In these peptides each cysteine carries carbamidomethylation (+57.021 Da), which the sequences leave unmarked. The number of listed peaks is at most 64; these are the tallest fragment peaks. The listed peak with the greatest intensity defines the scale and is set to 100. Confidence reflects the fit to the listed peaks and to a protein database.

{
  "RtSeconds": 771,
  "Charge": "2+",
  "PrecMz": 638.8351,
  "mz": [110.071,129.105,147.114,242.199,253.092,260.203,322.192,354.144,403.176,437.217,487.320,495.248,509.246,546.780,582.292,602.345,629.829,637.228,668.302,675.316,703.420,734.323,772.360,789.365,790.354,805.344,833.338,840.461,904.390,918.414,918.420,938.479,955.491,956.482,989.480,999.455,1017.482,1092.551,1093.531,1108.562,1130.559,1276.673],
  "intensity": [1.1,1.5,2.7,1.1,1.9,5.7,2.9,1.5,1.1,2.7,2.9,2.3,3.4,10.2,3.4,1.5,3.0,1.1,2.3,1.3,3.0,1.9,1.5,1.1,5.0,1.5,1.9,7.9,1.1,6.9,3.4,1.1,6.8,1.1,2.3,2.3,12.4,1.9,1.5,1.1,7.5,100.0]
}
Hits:
#1 LAHDHTDQVIK (confidence 0.99)
Precursor mass error: -1.2 ppm
Bonds covered: 9 of 10
Observed mass: 1275.656 Da
What each peak is:
147.114: y1
260.203: y2
487.320: y4
840.461: y7
955.491: y8
1092.551: y9
546.780: y9 2+
582.292: y10 2+
322.192: b3
437.217: b4
675.316: b6
790.354: b7
918.414: b8
1017.482: b9
509.246: b9 2+
1130.559: b10
989.480: a9
629.829: p-H2O 2+
1276.673: p
354.144: DHT internal
110.071: H immonium

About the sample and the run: Peptides were generated by digestion with trypsin.